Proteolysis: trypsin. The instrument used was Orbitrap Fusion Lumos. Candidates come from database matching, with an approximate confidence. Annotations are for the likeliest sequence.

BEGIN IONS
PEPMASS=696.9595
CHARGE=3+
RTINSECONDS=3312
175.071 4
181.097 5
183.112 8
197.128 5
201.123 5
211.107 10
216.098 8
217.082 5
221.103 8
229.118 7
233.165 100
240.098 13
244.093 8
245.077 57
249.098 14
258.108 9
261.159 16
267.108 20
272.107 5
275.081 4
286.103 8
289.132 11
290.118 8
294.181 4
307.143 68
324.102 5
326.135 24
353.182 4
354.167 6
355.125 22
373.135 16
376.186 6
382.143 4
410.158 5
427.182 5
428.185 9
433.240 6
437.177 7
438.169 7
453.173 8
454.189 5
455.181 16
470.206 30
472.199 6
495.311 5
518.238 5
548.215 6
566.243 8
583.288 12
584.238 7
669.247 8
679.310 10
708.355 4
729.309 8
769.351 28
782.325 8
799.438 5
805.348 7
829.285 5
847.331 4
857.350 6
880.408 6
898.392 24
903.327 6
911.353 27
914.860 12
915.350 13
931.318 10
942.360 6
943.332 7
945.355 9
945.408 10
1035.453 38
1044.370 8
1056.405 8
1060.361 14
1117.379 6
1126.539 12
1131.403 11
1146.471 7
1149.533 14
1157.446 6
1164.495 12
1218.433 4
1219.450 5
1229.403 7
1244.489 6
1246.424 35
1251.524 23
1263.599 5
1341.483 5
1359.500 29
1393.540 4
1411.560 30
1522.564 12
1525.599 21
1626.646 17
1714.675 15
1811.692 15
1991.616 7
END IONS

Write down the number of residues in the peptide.
Number of residues: 17.

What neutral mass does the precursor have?
Taking the proton mass 1.00728 off the m/z and then multiplying by 3 gives 2087.857 Da.

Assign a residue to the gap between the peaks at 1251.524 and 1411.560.
The match is cysteine (C) with carbamidomethylation: gap 160.036, residue mass 160.031.

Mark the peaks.
y2 at 307.143 | y3 at 470.206 | y4 at 583.288 | y6 at 769.351 | y7 at 898.392 | y8 at 1035.453 | y8^2 at 518.238 | y9 at 1164.495 | y10 at 1251.524 | y11 at 1411.560 | y12 at 1525.599 | y13 at 1626.646 | y14^2 at 857.350 | y15^2 at 914.860 | b2 at 261.159 | b3 at 376.186 | y2-18 at 289.132 | y2-17 at 290.118 | y3-17 at 453.173 | y9-18 at 1146.471 | y11-18 at 1393.540 | y15-17 at 1811.692 | a2 at 233.165 | LD-28 internal at 201.123 | TN internal at 216.098 | SE internal at 217.082 | LD internal at 229.118 | EH-18 internal at 249.098 | EH internal at 267.108 | NC(+57.02) internal at 275.081 | YC(+57.02) internal at 324.102

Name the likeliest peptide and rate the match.
1. FLDSTNC(+57.02)SEHEGELYC(+57.02)K (99%)